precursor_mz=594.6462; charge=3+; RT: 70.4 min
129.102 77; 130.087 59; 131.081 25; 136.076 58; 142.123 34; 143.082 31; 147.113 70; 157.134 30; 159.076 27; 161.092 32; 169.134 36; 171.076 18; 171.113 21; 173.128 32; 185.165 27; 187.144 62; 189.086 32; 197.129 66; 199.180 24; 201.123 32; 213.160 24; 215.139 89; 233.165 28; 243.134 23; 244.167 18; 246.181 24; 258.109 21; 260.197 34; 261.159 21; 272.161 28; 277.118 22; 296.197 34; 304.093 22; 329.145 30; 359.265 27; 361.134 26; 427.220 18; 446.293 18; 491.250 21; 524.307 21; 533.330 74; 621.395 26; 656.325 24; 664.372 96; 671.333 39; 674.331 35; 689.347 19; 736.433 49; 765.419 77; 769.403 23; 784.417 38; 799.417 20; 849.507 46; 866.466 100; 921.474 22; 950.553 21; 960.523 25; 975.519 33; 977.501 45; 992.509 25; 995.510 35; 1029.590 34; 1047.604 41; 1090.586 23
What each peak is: 147.113 y(1) +K; 260.197 y(2) +I; 359.265 y(3) +V; 446.293 y(4) +S; 533.330 y(5) +S; 664.372 y(6) +M; 765.419 y(7) +T; 866.466 y(8) +T; 995.510 y(9) +E; 215.139 b(2) +LT; 674.331 b(7); 129.102 y(1)-H2O; 130.087 y(1)-NH3; 977.501 y(9)-H2O; 1090.586 y(10)-H2O; 197.129 b(2)-H2O; 296.197 b(3)-H2O; 656.325 b(7)-H2O; 769.403 b(8)-H2O; 187.144 a(2); 131.081 int. SA-CO; 159.076 int. SA; 173.128 int. TV-CO; 185.165 int. VI-CO; 201.123 int. TV; 213.160 int. VI; 243.134 int. LE; 361.134 int. SASD
Matches: {"LTVSASDLETTMSSVIK": "99%"}
Formula: C75H132N18O29S; Mass error: +2.2 ppm; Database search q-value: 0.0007; Precursor neutral mass: 1780.917 Da; Residues whose order the peaks leave open: L1-T2, V3-D7
Further peaks fit a co-eluting peptide: STSALFEPTLDYVIVK (3+), giving 189.086 b(2); 246.181 y(2); 621.395 y(5); 849.507 y(7); 950.553 y(8); 1047.604 y(9)

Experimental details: Origin (species): Maribacter sp. MAR_2009_72. Sample details: strain: MAR_2009_72 (DSM 29384); material: cells; medium: HaHa_100V with 0.3 g/L casamino acids; treatment: galactose; dose: 2 g/L; time: harvest at OD600 0.25. The digestion used trypsin. Acquired on Q Exactive HF with HCD.